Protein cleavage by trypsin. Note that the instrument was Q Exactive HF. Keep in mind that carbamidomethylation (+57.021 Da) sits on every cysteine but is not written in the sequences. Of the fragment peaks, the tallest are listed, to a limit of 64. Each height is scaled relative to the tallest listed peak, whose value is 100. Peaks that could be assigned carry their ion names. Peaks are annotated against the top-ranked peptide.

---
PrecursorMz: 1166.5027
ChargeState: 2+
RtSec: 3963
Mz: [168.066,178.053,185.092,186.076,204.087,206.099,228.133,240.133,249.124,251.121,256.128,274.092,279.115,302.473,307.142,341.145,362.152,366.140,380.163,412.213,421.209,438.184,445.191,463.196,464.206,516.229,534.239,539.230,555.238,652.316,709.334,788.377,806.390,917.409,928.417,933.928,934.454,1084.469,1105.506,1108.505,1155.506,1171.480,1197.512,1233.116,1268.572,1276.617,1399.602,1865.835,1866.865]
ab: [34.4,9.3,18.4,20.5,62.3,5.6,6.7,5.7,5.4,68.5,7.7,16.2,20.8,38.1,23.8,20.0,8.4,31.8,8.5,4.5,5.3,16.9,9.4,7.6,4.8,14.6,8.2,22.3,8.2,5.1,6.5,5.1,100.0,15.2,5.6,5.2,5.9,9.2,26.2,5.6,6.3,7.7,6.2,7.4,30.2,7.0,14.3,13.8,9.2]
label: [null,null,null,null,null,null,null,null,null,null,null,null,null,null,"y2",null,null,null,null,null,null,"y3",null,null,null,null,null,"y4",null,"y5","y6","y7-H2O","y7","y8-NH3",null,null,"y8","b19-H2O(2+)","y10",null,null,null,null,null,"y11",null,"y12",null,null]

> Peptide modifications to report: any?
No reportable modification.

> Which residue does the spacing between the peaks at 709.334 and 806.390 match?
The difference is 97.056, which corresponds to proline (P), residue mass 97.053.

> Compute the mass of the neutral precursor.
2330.991 Da, where the mass equals 2 times (m/z − 1.00728).

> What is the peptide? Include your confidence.
KMHSMNGFMYGNQPGLTMCK
Estimated probability: 0.90
Also possible: none

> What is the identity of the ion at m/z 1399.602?
The ion observed at m/z 1399.602 is y12. It represents the last 12 residues (MYGNQPGLTMCK), charge 1+.

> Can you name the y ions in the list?
y2, y3, y4, y5, y6, y7, y8, y10, y11 and y12.

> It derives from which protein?
Ceruloplasmin (CP, P00450), residues 619 to 638.

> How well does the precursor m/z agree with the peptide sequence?
Using the theoretical m/z of 1166.5118, one obtains an error of -7.8 ppm.